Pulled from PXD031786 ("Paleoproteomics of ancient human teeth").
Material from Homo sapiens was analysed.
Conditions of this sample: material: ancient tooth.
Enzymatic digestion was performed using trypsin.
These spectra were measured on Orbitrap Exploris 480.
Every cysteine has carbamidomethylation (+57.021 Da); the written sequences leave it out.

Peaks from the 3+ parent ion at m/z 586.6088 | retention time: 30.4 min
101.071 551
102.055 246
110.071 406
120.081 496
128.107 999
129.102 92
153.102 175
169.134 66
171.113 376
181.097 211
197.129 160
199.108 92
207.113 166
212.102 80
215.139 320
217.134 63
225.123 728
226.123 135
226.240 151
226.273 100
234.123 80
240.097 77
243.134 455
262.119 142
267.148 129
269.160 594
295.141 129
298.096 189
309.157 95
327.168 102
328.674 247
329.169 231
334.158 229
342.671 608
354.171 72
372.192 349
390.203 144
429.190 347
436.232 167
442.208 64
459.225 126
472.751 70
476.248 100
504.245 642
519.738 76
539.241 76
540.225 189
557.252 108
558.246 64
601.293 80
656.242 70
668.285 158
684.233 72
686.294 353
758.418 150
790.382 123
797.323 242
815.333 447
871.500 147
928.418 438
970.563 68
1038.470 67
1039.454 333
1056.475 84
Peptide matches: {"[Acetyl]-LSFNPTQLEEQCHI": 0.90}
Modifications: acetylation on the N-terminus
Calculated mass: 1756.8090 Da
Error: -2.5 ppm
Bond coverage: 11 of 13
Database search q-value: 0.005
Organism: Bos taurus
Fragment assignments:
269.160 → y2 +HI
429.190 → y3 +C
557.252 → y4 +Q
686.294 → y5 +E
815.333 → y6 +E
928.418 → y7 +L
1056.475 → y8 +Q
243.134 → b2 +[Acetyl]-LS
390.203 → b3 +F
504.245 → b4 +N
601.293 → b5 +P
539.241 → y4-H2O
540.225 → y4-NH3
668.285 → y5-H2O
797.323 → y6-H2O
1038.470 → y8-H2O
1039.454 → y8-NH3
519.738 → y8-H2O++
225.123 → b2-H2O
372.192 → b3-H2O
128.107 → a1
215.139 → a2
476.248 → a4
171.113 → int. PT-CO
181.097 → int. PT-H2O
199.108 → int. PT
212.102 → int. NP
234.123 → int. FN-CO
262.119 → int. FN
298.096 → int. CH
309.157 → int. PTQ-H2O
327.168 → int. PTQ
101.071 → immonium Q
102.055 → immonium E
110.071 → immonium H
120.081 → immonium F